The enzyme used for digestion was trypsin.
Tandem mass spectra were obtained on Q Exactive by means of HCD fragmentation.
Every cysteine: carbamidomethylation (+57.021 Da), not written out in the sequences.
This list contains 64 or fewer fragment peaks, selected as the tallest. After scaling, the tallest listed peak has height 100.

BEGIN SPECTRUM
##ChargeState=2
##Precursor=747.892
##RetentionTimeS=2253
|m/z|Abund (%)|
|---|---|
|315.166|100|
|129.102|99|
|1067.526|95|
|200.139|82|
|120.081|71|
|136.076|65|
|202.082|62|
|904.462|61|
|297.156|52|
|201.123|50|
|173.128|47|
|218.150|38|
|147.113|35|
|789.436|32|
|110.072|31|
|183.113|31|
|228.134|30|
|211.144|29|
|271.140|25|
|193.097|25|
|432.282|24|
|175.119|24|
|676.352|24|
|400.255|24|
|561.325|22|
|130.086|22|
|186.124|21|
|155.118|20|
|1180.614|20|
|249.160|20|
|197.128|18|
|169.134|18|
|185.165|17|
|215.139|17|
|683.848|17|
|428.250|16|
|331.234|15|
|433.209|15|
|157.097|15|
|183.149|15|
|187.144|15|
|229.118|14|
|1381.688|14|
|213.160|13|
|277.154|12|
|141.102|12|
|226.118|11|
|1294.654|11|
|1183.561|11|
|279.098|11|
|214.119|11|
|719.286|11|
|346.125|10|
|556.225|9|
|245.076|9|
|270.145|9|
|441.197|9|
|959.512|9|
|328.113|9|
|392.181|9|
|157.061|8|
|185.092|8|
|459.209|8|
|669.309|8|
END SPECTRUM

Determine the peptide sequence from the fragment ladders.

Precursor m/z = 747.892, charge = 2+, neutral mass = 1493.769 Da.

y ions in order from the C-terminus, measured from water plus a proton (19.018):
y1 147.113: +128.095 = K
y2 218.150: +71.037 = A
y3 331.234: +113.084 = L/I
y4 432.282: +101.048 = T
y5 561.325: +129.043 = E
y6 676.352: +115.027 = D
y7 789.436: +113.084 = L/I
y8 904.462: +115.026 = D
y9 1067.526: +163.064 = Y
y10 1180.614: +113.088 = L/I
y11 1294.654: +114.040 = N
y12 1381.688: +87.034 = S
Subtracting the last y ion from MH+: 113.09 = L/I

b series (read from the N-terminus; start 1.007, a proton):
b2 201.123: +200.116 = a gap that could be L/I + S, or T + V
b3 315.166: +114.043 = N
b4 428.250: +113.084 = L/I

Spectrum assigned to ISNLYDLDETIAK (calc. 1493.761 Da). Telling L from I takes more than these masses.

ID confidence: 99%
Ions assigned:
315.166 b3
129.102 y1-H2O
1067.526 y9
200.139 y2-H2O
136.076 imm Y
202.082 internal SN
904.462 y8
297.156 b3-H2O
201.123 b2
173.128 a2
218.150 y2
147.113 y1
789.436 y7
183.113 b2-H2O
228.134 internal NL
432.282 y4
676.352 y6
400.255 a4
561.325 y5
130.086 y1-NH3
1180.614 y10
249.160 internal LY-CO
197.128 internal TI-H2O
215.139 internal TI
428.250 b4
331.234 y3
187.144 internal TI-CO
229.118 internal DL
1381.688 y12
277.154 internal LY
1294.654 y11
279.098 internal YD
346.125 internal DET
245.076 internal DE
328.113 internal DET-H2O
392.181 internal LYD
459.209 internal LDET